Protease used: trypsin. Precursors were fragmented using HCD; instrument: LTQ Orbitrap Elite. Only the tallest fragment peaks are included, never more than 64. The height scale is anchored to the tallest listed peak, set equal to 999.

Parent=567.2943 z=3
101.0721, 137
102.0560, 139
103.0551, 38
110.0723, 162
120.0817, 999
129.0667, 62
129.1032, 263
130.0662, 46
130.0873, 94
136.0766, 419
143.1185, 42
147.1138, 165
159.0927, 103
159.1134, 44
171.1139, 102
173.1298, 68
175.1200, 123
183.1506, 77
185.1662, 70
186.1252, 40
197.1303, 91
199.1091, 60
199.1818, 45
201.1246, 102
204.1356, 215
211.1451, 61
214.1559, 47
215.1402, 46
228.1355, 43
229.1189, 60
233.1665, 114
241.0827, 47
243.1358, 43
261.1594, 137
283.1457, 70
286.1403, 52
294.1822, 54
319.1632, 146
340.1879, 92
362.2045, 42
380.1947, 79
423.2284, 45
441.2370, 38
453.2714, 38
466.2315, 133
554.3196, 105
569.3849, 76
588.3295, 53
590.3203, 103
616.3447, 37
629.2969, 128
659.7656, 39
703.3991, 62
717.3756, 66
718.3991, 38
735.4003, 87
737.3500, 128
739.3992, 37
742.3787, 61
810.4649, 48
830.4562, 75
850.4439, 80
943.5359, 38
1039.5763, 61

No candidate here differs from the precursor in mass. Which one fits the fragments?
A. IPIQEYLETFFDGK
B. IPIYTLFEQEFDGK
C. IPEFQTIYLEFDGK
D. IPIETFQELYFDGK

Option D, IPIETFQELYFDGK.

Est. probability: 99%
Marked peaks: 101.0721 (immonium Q), 102.0560 (immonium E), 120.0817 (immonium F), 129.1032 (y1-H2O), 130.0873 (y1-NH3), 136.0766 (immonium Y), 147.1138 (y1), 183.1506 (a2), 186.1252 (y2-H2O), 204.1356 (y2), 211.1451 (b2), 319.1632 (y3), 340.1879 (int. PIE), 441.2370 (int. PIET), 453.2714 (b4), 466.2315 (y4), 554.3196 (b5), 629.2969 (y5), 742.3787 (y6)
Apparently also in the isolation window: IEHIEDIFIDLTNK [z=3] - 243.1358 (b2), 261.1594 (y2), 362.2045 (y3), 380.1947 (b3), 590.3203 (y5), 703.3991 (y6), 737.3500 (b6)